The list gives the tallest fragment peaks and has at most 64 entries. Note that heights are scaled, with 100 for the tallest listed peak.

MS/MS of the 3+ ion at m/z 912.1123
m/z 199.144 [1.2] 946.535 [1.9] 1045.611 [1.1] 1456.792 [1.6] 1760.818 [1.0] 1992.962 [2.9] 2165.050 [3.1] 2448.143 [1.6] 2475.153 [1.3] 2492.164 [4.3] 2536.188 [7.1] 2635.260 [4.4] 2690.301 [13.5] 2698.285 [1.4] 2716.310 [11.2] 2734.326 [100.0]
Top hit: no reliable match

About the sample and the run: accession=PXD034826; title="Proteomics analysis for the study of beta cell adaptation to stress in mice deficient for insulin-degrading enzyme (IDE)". Origin (species): Mus musculus. Conditions of this sample: strain: NOD; material: pancreatic islets. Protease used: trypsin. MS/MS acquired on timsTOF. Multiply charged fragments may be listed at their singly charged m/z, since the data were charge-deconvoluted.